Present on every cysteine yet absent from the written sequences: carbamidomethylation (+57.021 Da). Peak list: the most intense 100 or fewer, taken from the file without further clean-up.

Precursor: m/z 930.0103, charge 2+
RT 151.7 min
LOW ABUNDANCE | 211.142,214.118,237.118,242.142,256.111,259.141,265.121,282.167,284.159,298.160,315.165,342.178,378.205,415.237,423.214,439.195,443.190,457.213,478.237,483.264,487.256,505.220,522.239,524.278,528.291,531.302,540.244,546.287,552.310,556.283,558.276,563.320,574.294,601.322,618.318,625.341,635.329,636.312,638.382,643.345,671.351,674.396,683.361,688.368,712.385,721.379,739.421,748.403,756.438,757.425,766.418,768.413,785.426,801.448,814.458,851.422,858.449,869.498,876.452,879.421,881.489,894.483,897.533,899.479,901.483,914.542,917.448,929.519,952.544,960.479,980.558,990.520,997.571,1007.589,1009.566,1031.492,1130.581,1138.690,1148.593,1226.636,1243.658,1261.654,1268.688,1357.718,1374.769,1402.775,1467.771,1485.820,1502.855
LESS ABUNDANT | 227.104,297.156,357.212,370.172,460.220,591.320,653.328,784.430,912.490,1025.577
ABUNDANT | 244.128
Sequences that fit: {"NVTYLPSGQSTLLQLPQ": "very strong, 99%"}
Chemical formula: C83H135N21O27 | Cleavages seen: 9 of 16 | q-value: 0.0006 | Order not shown by the fragments: N1-V2, S7-Q9, S10-L12, L13-Q14, P16-Q17
Fragment ions: 214.118: b2, 227.104: y2-NH3, 244.128: y2, 265.121: TY internal, 297.156: b3-H2O, 298.160: b3-H2O isotope, 315.165: b3, 357.212: y3, 370.172: PSGQ internal, 378.205: TYL internal, 460.220: b4-H2O, 478.237: b4, 563.320: a5, 574.294: b5-NH3, 591.320: b5, 671.351: b6-NH3, 688.368: b6, 960.479: b9, 1009.566: y9-H2O, 1243.658: b12-H2O, 1261.654: b12, 1268.688: y12, 1357.718: b13-NH3

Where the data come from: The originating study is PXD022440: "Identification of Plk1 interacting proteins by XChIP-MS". Organism(s): Xenopus laevis. The study asks which chromatin-bound and nuclear proteins interact with Polo-like kinase 1 during unperturbed DNA replication in Xenopus egg extracts. Sperm nuclei replicated in extract for 15 or 60 minutes were cross-linked, their chromatin was sheared, and it was immunoprecipitated with anti-Plk1 or pre-immune control serum before shotgun proteomics. Formaldehyde cross-linked nuclei, sonication, immunoprecipitation with anti-Plk1 or pre-immune serum on protein A Sepharose, short SDS-PAGE, in-gel trypsin digestion; nanoRSLC C18 75 cm, 180 min gradient, TripleTOF 4600, DDA top 20 CID. The enzyme used for digestion was trypsin. Instrument | TripleTOF 4600.